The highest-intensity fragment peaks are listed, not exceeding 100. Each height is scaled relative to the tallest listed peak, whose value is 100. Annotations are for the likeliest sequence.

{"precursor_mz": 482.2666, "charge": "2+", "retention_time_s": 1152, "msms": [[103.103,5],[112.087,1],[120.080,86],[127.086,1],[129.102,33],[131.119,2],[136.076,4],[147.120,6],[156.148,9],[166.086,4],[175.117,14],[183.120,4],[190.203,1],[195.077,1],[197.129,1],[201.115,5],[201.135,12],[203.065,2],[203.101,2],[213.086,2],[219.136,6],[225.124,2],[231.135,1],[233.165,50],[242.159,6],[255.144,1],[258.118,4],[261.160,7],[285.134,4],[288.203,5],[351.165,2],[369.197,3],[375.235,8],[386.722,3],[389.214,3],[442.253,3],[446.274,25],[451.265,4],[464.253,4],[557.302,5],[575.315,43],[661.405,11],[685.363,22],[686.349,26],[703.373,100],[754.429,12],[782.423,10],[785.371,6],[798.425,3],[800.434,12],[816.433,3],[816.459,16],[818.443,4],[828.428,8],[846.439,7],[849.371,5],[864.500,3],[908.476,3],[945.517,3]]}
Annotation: y1 175.117, y2 288.203, y3 375.235, y4 446.274, y5 575.315, y6 703.373, y7 816.459, b2 261.160, b3 389.214, y5-H2O 557.302, y6-H2O 685.363, y6-NH3 686.349, a2 233.165, Imm-R-NH3 112.087, Imm-F 120.080
Shortlist:
* FLQEASLR	confident, 99%
Modifications: none
Chemical formula: C43H70N12O13
Calculated monoisotopic mass: 962.5185 Da
Intensity explained: 65%
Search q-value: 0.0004
Precursor neutral mass: 962.519 Da

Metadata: Protease used: trypsin.